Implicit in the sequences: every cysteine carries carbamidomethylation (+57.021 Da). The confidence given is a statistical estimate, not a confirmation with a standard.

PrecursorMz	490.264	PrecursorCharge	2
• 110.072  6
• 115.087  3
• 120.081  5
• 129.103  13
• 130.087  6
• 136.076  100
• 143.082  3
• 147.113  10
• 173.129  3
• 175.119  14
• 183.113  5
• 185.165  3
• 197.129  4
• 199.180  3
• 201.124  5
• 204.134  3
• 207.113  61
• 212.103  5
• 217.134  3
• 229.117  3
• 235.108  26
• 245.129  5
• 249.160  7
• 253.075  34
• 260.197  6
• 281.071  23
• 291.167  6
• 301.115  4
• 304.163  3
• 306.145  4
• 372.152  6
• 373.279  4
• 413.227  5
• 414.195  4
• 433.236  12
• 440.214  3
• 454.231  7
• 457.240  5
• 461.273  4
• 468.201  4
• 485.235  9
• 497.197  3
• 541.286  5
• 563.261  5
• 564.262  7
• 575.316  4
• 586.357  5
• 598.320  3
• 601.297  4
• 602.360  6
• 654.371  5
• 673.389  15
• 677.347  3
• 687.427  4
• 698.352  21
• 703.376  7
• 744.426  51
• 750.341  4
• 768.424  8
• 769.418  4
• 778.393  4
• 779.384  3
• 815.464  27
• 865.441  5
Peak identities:
- y1 +K, 147.113
- y2 +I, 260.197
- y3 +L, 373.279
- y6 +AND, 673.389
- y7 +A, 744.426
- y8 +A, 815.464
- b2 +YA, 235.108
- b3 +A, 306.145
- y1-H2O, 129.103
- y1-NH3, 130.087
- a2, 207.113
- AA-CO internal, 115.087
- AA internal, 143.082
- DL-CO internal, 201.124
- DL internal, 229.117
- AND internal, 301.115
- AAND internal, 372.152
- ANDL internal, 414.195
- immonium Y, 136.076
Candidates:
1. YAAANDLIK isolated at M+1 (strong)
2. YLQLASER (very weak)
The fragments do not clearly separate these candidates.
Mods: none; Elemental formula: C44H71N11O14; Calculated monoisotopic mass: 977.5182 Da; Matched intensity: 55%; Bonds covered: 6 of 8; Precursor neutral mass: 978.513 Da (M+1 peak)

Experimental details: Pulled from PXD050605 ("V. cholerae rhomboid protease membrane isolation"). Sample origin: Vibrio cholerae O1 biovar El Tor str. N16961. Cells lysed by French Press, membranes pelleted by ultracentrifugation, SDS-PAGE gel cut into 10 bands, in-gel trypsin digestion, nanoLC-MS/MS on Orbitrap Fusion Lumos, data-dependent acquisition. Protein cleavage by trypsin. The measurements were made on Orbitrap Fusion Lumos.